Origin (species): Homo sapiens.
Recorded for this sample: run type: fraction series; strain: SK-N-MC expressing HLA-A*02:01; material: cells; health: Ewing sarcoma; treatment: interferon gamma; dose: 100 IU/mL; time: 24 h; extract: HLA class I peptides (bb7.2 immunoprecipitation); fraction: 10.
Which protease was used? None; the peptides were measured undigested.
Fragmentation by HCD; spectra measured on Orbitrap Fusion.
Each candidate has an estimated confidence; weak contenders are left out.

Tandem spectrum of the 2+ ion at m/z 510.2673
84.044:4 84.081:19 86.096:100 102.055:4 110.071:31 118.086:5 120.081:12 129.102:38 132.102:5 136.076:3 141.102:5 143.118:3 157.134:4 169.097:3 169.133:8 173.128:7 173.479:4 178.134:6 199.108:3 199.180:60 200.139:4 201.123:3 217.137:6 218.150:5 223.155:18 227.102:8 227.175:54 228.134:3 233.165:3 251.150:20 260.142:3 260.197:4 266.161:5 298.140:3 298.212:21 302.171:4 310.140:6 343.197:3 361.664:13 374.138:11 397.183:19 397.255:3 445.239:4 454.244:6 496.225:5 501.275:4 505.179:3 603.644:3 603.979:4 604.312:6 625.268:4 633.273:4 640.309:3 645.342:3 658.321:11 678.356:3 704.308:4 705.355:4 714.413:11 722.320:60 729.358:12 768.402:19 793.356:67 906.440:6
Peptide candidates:
  LLAPEMM(ox)KA | tentative
  LLAPEM(ox)MKA | tentative
Protein: Sorting nexin-13 (SNX13, Q9Y5W8)
Position in protein: 664-672
Organism: Homo sapiens
Measured neutral mass: 1018.520 Da
Peaks accounted for for the leading candidate: {"84.04": "imm(E-H2O)", "84.08": "imm(K-NH3)", "86.10": "imm(L/I)", "102.06": "imm(E)", "141.10": "int(AP-CO)", "169.10": "int(AP)", "199.11": "int(PE-CO)", "199.18": "a2", "200.14": "y2-H2O", "201.12": "y2-NH3", "218.15": "y2", "227.10": "int(PE)", "227.18": "b2", "298.14": "int(APE)", "298.21": "b3", "361.66": "y6++", "397.18": "y7++", "496.23": "y4", "505.18": "int(PEMM(ox))", "625.27": "y5", "633.27": "int(PEMM(ox)K)", "658.32": "y6-CH4SO", "704.31": "y6-H2O", "722.32": "y6", "729.36": "y7-CH4SO", "793.36": "y7", "906.44": "y8"}